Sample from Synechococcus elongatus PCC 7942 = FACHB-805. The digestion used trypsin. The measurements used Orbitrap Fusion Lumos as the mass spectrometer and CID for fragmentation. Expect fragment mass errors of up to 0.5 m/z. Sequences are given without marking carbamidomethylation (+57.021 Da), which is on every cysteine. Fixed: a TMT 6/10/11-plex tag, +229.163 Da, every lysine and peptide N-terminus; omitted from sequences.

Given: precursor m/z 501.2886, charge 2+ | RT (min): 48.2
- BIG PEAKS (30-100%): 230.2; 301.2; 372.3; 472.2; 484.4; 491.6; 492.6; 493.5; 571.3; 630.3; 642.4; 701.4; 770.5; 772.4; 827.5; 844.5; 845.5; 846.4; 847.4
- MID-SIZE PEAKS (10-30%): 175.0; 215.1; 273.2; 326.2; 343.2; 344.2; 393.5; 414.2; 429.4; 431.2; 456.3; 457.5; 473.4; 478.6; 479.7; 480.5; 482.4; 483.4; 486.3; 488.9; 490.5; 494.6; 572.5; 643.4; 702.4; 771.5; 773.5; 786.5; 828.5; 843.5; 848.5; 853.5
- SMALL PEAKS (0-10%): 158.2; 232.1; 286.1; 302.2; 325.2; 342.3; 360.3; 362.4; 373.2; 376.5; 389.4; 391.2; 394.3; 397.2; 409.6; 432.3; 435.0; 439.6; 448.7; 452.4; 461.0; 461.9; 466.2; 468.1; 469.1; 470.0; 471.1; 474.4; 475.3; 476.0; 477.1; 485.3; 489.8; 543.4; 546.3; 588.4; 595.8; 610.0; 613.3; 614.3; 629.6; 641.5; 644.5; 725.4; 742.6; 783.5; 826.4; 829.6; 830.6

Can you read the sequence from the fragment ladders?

The uncharged mass of the precursor at m/z 501.2886 (2+) is 1000.563 Da.

Start at 19.018 (water plus a proton) and follow the y series from the C-terminus:
y1 175.0: +156.0 = R
y2 232.1: +57.1 = G
y3 360.3: +128.2 = Q
y4 431.2: +70.9 = A
y6 630.3: +199.1 = a gap that fits A + Q (order open)
y7 701.4: +71.1 = A
The gap from the last y ion to the whole peptide (MH+) is 300.2, which corresponds to A with the terminal +229.16

b-ion series, N-terminus onward, starting at 1.007 (a proton):
b1 301.2: +300.2 = A with the terminal +229.16
b2 372.3: +71.1 = A
b4 571.3: +199.0 = a gap that fits A + Q (order open)
b5 642.4: +71.1 = A
b6 770.5: +128.1 = Q
b7 827.5: +57.0 = G
Going from the last b ion to the whole peptide (MH+ minus water): 156.1 = R

From these steps alone: AA[gap 199.0]AQGR.

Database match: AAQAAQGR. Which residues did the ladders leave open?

199.0 = QA (calculated 199.096)
The peptide's calculated mass is 1000.562 Da.

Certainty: 99%
Assigned peaks: 175.0 y1; 232.1 y2; 273.2 a1; 301.2 b1; 342.3 y3-H2O; 343.2 y3-NH3; 344.2 a2; 360.3 y3; 372.3 b2; 373.2 b2 isotope; 414.2 y4-NH3; 431.2 y4; 432.3 y4 isotope; 472.2 a3; 482.4 b3-H2O; 492.6 precursor-H2O++; 571.3 b4; 572.5 b4 isotope; 613.3 y6-NH3; 630.3 y6; 642.4 b5; 643.4 b5 isotope; 701.4 y7; 702.4 y7 isotope; 770.5 b6; 771.5 b6 isotope; 827.5 b7; 828.5 b7 isotope